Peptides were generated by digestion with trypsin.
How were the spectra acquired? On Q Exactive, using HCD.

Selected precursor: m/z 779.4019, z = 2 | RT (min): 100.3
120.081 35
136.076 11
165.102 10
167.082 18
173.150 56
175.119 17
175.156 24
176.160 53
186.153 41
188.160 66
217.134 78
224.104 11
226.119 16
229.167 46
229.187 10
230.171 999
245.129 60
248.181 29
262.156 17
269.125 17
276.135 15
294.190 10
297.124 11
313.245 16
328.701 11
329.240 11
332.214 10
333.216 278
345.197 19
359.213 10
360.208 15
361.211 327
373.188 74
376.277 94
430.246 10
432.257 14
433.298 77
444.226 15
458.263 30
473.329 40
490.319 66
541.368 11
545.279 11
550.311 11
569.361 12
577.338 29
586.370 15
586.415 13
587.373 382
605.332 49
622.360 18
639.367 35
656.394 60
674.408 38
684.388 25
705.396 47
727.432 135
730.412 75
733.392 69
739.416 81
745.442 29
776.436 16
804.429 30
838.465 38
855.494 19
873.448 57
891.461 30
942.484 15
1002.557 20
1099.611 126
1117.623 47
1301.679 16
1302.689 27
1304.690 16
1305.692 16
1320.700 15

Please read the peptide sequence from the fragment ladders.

Precursor: m/z 779.4019; charge: 2+; neutral mass: 1556.789 Da.

For the y series, read from the C-terminus and start from water plus a proton (19.018):
y1 376.277: +357.259 = K(+229.16)
y2 433.298: +57.021 = G
y3 490.319: +57.021 = G
y4 587.373: +97.054 = P
Last y -> MH+ (whole peptide): 970.42 = a gap that this step does not resolve

Take a proton (1.007) as the start and read the b series from the N-terminus:
b1 361.211: +360.204 = M with the terminal +229.16
b2 458.263: +97.052 = P
b3 605.332: +147.069 = F
b4 733.392: +128.060 = Q
b5 804.429: +71.037 = A

The complement of y 587.373 lies 167.00 from b 804.429: S(+79.97)

Match = [TMT6plex]-MPFQAS[Phospho]PGGK[TMT6plex], mass (calc.) = 1556.783 Da.

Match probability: 99%
Annotated peaks: intact tag 230.171 | y4 587.373 | b1 361.211 | a1 333.216 | y6-H3PO4 727.432 | y9-H3PO4 1099.611 | y1 376.277 | int PF-CO 217.134 | y2 433.298 | precursor-H3PO4++ 730.412 | int PFQ 373.188 | b4 733.392 | y3 490.319 | y5-H3PO4 656.394 | int PF 245.129 | b6-H3PO4 873.448 | b3 605.332 | a4 705.396 | imm. F 120.081 | b5 804.429 | b2 458.263 | a3 577.338 | y8-H3PO4 1002.557 | y7-H3PO4 855.494 | a5 776.436 | int FQ 276.135 | int PFQA 444.226 | y4-H2O 569.361 | y9-H3PO4++ 550.311 | y5-H3PO4++ 328.701